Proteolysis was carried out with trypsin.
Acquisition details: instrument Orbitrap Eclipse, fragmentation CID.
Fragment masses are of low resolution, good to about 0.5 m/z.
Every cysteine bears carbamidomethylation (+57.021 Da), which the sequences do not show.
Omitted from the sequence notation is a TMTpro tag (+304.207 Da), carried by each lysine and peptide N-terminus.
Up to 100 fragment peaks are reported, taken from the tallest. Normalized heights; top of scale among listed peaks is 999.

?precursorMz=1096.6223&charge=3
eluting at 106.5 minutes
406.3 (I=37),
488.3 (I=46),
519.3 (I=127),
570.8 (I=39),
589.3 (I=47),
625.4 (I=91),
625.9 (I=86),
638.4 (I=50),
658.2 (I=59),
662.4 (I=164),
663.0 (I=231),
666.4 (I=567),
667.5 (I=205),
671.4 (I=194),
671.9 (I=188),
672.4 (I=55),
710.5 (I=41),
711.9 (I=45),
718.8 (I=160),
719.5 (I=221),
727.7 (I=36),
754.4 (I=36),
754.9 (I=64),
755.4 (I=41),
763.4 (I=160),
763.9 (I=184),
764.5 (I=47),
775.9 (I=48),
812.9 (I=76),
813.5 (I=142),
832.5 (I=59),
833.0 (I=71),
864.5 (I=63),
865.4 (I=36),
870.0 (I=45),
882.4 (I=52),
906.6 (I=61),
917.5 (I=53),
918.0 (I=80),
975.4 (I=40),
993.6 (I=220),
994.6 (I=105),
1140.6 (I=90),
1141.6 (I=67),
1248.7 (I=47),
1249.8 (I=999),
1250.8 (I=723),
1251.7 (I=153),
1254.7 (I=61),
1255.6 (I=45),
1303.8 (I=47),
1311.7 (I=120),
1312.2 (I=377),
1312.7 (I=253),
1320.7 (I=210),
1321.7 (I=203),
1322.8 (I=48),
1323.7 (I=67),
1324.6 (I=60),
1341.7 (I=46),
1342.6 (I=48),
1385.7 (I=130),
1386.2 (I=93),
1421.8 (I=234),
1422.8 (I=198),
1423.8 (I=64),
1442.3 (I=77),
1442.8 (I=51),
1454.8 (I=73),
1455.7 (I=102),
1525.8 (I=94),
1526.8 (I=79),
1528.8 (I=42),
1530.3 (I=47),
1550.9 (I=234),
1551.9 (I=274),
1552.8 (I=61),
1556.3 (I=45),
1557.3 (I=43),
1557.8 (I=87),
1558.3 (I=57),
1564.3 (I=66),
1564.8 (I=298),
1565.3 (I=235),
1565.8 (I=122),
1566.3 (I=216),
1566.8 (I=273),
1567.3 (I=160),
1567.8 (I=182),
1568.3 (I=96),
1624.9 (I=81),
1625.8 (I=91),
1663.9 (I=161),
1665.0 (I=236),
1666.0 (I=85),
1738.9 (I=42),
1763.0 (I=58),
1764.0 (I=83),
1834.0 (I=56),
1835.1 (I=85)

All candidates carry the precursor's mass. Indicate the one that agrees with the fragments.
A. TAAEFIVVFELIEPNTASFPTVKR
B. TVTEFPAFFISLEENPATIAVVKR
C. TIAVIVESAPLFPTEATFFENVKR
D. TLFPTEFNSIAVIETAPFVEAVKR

Choose D, TLFPTEFNSIAVIETAPFVEAVKR.

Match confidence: 0.99
Fragment annotation: 906.6 y5, 1249.8 y8, 625.4 y8^2, 1320.7 y9, 1421.8 y10, 1550.9 y11, 775.9 y11^2, 1663.9 y12, 832.5 y12^2, 1763.0 y13, 1834.0 y14, 917.5 y14^2, 1312.2 y21^2, 1385.7 y22^2, 406.3 b1, 519.3 b2, 666.4 b3, 864.5 b5, 993.6 b6, 1140.6 b7, 1341.7 b9, 671.4 b9^2, 1454.8 b10, 1525.8 b11, 1624.9 b12, 812.9 b12^2, 1557.8 b23^2, 1303.8 y9-NH3, 1323.7 b9-H2O, 638.4 a3, 763.4 b4 or b11^2, 667.5 b3 M+1, 865.4 b5 M+1, 994.6 b6 M+1, 1141.6 b7 M+1, 1250.8 y8 M+1, 1321.7 y9 M+1, 1342.6 b9 M+1, 1422.8 y10 M+1, 1526.8 b11 M+1, 1551.9 y11 M+1, 1625.8 b12 M+1